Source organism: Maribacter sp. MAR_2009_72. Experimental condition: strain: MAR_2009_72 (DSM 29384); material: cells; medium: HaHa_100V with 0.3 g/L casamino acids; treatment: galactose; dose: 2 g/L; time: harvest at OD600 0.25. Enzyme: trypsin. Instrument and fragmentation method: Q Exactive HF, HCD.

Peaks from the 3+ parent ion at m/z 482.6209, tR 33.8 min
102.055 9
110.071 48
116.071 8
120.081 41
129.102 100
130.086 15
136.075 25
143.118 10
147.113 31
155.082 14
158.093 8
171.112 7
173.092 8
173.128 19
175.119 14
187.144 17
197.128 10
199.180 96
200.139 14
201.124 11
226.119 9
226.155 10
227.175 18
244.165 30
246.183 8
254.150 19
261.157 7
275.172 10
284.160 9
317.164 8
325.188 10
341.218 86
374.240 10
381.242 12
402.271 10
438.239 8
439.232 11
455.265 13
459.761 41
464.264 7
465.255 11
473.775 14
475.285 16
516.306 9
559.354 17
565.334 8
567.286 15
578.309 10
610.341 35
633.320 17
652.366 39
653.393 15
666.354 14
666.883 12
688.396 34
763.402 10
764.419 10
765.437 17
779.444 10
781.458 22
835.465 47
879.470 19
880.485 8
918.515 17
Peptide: LLSTIHQVVNPPK (high, 99%)
Formula: C66H112N18O18; Precursor mass error: +0.5 ppm; Precursor neutral mass: 1444.841 Da; Residues the ladder does not order: S3-T4
Peak labels: immonium H 110.07, y(1)-H2O 129.10, y(1)-NH3 130.09, y(1) 147.11, y(3)^2 171.11, LS-CO internal 173.13, a(2) 199.18, LS internal 201.12, y(2)-H2O 226.16, b(2) 227.18, y(2) 244.17, y(3) 341.22, y(4)-NH3 438.24, STIH internal 439.23, y(4) 455.27, y(8)^2 459.76, HQVV internal 464.26, y(9)^2 516.31, y(11)^2 610.34, y(6) 653.39, y(12)^2 666.88, y(7) 781.46, y(8) 918.52